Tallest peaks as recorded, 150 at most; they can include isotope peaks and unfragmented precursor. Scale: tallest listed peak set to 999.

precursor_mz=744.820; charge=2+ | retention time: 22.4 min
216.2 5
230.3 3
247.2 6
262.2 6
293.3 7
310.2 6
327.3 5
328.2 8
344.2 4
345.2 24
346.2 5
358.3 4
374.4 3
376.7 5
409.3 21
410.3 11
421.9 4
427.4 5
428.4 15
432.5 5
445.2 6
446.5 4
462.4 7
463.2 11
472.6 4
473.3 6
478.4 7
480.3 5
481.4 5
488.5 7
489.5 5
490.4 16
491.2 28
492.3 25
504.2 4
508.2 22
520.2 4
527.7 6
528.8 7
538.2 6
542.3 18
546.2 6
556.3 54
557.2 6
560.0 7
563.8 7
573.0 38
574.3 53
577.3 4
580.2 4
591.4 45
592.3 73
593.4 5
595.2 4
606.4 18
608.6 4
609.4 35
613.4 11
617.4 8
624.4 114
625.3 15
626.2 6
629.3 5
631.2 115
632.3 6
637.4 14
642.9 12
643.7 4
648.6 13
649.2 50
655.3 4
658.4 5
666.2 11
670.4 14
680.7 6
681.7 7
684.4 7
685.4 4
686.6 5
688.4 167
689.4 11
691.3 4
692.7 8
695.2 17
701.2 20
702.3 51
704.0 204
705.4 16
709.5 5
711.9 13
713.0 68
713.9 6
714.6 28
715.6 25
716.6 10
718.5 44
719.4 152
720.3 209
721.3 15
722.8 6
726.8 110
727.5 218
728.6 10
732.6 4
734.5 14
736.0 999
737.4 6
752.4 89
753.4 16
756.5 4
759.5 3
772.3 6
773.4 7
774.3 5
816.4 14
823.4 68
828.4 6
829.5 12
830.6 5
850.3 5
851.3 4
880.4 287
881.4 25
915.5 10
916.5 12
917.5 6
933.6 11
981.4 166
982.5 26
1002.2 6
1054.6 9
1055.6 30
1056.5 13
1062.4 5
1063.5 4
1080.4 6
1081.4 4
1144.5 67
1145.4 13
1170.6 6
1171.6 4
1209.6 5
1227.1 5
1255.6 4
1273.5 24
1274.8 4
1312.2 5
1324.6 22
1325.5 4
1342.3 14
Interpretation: QSEYTGAPVM(+15.99)M(+15.99)DK
Reliability: very strong, 99%
Calculated mass: 1487.6272 Da
Intensity explained: 56%
Bond coverage: 8 of 12
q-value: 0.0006
Annotated peaks: 345.2 = b3, 409.3 = y3, 491.2 = b4-17, 508.2 = b4, 556.3 = y4, 557.2 = y4 13C, 573.0 = y10^2+, 591.4 = b5-18, 592.3 = b5-17, 593.4 = b5-17 13C, 609.4 = b5, 649.2 = b6-17, 719.4 = b7-18, 720.3 = b7-17, 721.3 = b7-17 13C, 736.0 = parent-18^2+, 752.4 = y6, 753.4 = y6 13C, 823.4 = y7, 880.4 = y8, 881.4 = y8 13C, 981.4 = y9, 982.5 = y9 13C, 1144.5 = y10, 1145.4 = y10 13C, 1273.5 = y11, 1324.6 = b12-18, 1325.5 = b12-18 13C

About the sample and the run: Source organism: Magallana gigas. Conditions of this sample: material: gill mitochondria. Enzymatic digestion was performed using trypsin. Acquired with CID fragmentation. Fragment masses are of low resolution, good to about 0.5 m/z.